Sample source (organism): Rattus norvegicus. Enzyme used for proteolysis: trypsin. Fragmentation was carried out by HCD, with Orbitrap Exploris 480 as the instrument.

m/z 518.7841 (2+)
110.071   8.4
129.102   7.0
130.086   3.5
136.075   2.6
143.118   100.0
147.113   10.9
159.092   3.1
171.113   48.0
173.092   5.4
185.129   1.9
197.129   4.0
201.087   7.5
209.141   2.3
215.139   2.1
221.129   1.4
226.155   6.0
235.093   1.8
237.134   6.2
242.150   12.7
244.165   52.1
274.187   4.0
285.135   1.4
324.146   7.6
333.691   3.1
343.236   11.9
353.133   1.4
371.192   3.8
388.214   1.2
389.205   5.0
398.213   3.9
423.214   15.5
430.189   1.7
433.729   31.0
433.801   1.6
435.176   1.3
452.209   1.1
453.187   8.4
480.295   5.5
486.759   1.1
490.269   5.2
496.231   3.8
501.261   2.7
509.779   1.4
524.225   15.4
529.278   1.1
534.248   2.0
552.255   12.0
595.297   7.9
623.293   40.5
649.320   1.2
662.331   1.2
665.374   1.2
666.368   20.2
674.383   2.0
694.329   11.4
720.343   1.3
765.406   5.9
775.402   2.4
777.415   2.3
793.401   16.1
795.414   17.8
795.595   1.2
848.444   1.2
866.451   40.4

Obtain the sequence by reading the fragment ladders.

The precursor ion (m/z 518.7841, charge 2+) has a neutral mass of 1035.554 Da.

Start at 19.018 (water plus a proton) and follow the y series from the C-terminus:
y1 147.113: +128.095 = K
y2 244.165: +97.052 = P
y3 343.236: +99.071 = V
y4 480.295: +137.059 = H
y5 666.368: +186.073 = W
y6 795.414: +129.046 = E
y7 866.451: +71.037 = A
Difference between MH+ and the last y ion: 170.11 = possibly A + V, or G + L/I (order not shown)

b series, read from the N-terminus, beginning at a proton (1.007):
b2 171.113: +170.106 = possibly A + V, or G + L/I (order not shown)
b3 242.150: +71.037 = A
b4 371.192: +129.042 = E
b6 694.329: +323.137 = possibly H + W (order not shown)
b7 793.401: +99.072 = V
Step from the final b ion to the whole peptide (MH+ - H2O): 225.15 = possibly K + P (order not shown)

What the steps support is (170.106 Da)AEWHVPK; they leave the rest open.

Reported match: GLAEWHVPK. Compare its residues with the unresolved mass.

170.106: GL, 170.106 by calculation
Its calculated mass is 1035.550 Da, and the precursor gives 1035.554.

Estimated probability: 99%
Peaks accounted for:
- imm H, 110.071
- y1-H2O, 129.102
- y1-NH3, 130.086
- a2, 143.118
- y1, 147.113
- imm W, 159.092
- b2, 171.113
- int(AE-CO), 173.092
- int(LA), 185.129
- int(VP), 197.129
- int(AE), 201.087
- int(HV-CO), 209.141
- y2-H2O, 226.155
- int(HV), 237.134
- b3, 242.150
- y2, 244.165
- int(WH), 324.146
- y5(2+), 333.691
- y3, 343.236
- b4, 371.192
- y6-H2O(2+), 389.205
- y6(2+), 398.213
- int(WHV), 423.214
- y7(2+), 433.729
- int(EWH-H2O), 435.176
- int(EWH), 453.187
- y4, 480.295
- y8(2+), 490.269
- precursor-H2O(2+), 509.779
- int(AEWH), 524.225
- int(EWHV), 552.255
- y5, 666.368
- b6, 694.329
- a7, 765.406
- b7, 793.401
- y6, 795.414
- y7-H2O, 848.444
- y7, 866.451